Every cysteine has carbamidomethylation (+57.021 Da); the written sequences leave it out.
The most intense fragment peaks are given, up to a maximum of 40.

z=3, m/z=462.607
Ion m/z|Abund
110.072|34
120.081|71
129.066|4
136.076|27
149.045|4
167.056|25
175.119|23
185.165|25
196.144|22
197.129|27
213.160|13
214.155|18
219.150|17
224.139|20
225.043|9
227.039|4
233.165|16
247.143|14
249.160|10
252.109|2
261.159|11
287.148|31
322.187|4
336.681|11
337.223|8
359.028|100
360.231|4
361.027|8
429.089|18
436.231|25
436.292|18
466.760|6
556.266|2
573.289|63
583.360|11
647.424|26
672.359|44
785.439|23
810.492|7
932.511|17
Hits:
#1 QLIVFLVHNFR (near certain, 99%)
Explained intensity: 65%; Bond coverage: 7 of 10; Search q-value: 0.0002; Precursor neutral mass: 1384.799 Da; Residues the ladder does not order: Q1-V4
Annotated peaks: imm. F 120.081, y4 573.289, y5 672.359, imm. H 110.072, y4^2 287.148, y3 436.231, int(IV-28) 185.165, y6 785.439, y1 175.119, b2-18 224.139, a2 214.155, b4-18 436.292, y7 932.511, int(VF-28) 219.150, int(FL-28) 233.165, int(VF) 247.143, int(IV) 213.160, b5-18 583.360, y5^2 336.681, int(FL) 261.159, b3-18 337.223, y7^2 466.760, int(IVF) 360.231, y2 322.187, int(HN) 252.109, y4-17 556.266

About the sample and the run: The origin of the sample is Arabidopsis thaliana. Sample conditions: strain: Col-0; material: roots; treatment: naphthyl acetic acid; dose: 5 µM; time: 3 days after treatment (17 days growth); medium: 0.3x Murashige and Skoog, 1% sucrose, liquid; extract: anti-GFP co-immunoprecipitation of crosslinked microsomes. Protease for the digest: trypsin. The instrument was Q Exactive.